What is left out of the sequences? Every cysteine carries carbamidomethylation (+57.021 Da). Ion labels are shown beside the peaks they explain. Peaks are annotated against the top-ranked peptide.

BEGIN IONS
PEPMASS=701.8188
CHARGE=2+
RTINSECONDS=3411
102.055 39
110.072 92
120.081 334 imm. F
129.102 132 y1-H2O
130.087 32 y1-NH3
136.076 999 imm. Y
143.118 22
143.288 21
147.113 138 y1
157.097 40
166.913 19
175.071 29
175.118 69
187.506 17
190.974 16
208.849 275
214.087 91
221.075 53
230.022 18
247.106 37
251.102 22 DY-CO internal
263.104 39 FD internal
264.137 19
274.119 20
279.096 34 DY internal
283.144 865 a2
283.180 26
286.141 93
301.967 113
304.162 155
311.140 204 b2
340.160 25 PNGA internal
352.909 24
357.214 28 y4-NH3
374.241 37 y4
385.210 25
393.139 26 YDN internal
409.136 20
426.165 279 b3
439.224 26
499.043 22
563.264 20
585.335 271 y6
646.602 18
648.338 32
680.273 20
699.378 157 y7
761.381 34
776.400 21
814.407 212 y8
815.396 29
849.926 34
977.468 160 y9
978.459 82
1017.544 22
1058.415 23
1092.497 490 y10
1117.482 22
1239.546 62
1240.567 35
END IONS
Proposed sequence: YFDYDNPNGAVK
P(correct): 99%
Other candidates: nothing close
Calculated monoisotopic mass: 1401.6201 Da
Mass error: +2.1 ppm
Share of listed intensity explained: 71%
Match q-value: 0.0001
Protein's organism: Arabidopsis thaliana
Order not fixed by the main ion series: Y1-F2, P7-N8, G9-V11

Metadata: Sample organism: Arabidopsis thaliana. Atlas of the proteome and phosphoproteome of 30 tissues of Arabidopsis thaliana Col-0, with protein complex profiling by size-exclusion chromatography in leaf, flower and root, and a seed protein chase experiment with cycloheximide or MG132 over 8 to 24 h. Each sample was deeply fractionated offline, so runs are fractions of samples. Conditions of this sample: strain: Columbia-0; genotype: wild type. Enzyme: trypsin. Tandem mass spectra were obtained on Q Exactive HF by means of HCD fragmentation.